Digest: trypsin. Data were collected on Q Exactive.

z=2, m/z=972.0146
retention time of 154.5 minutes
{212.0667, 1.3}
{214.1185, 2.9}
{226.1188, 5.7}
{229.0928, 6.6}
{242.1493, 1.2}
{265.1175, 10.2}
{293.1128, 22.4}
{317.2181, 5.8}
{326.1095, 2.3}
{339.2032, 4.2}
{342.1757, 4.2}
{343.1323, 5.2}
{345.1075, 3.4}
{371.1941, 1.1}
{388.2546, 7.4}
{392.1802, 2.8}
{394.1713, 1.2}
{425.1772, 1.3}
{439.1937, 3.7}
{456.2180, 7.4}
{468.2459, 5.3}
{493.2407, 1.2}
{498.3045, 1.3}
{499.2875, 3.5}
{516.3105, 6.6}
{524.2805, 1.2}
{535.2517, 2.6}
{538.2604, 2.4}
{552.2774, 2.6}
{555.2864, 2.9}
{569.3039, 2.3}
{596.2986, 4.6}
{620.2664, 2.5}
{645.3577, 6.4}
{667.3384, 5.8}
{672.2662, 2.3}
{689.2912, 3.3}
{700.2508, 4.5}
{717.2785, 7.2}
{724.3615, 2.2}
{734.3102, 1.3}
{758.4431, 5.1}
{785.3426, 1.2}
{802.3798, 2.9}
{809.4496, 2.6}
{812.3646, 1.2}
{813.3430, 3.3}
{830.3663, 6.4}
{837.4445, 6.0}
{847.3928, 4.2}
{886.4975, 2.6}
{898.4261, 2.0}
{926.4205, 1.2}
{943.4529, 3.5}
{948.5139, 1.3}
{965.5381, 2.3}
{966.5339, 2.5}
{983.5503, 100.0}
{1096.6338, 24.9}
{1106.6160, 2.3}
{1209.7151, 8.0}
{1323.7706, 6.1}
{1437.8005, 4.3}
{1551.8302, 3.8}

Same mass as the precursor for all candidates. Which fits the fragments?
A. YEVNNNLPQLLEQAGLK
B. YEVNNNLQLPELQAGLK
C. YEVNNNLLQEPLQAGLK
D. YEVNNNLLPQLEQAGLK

D (YEVNNNLLPQLEQAGLK). Ion types: b and y; matched: 15 for A, 14 for B, 14 for C and 17 for D.

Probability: 0.99
Labelled peaks:
317.2181,y3
388.2546,y4
516.3105,y5
645.3577,y6
758.4431,y7
886.4975,y8
983.5503,y9
1096.6338,y10
1209.7151,y11
1323.7706,y12
1437.8005,y13
1551.8302,y14
293.1128,b2
392.1802,b3
620.2664,b5
734.3102,b6
847.3928,b7
499.2875,y5-NH3
965.5381,y9-H2O
966.5339,y9-NH3
717.2785,b6-NH3
830.3663,b7-NH3
943.4529,b8-NH3
265.1175,a2
214.1185,int(VN)
226.1188,int(PQ)
229.0928,int(NN)
242.1493,int(QL)
339.2032,int(LPQ)
342.1757,int(NNL)
371.1941,int(QLE)
456.2180,int(NNNL)
468.2459,int(PQLE)
596.2986,int(PQLEQ)
667.3384,int(PQLEQA)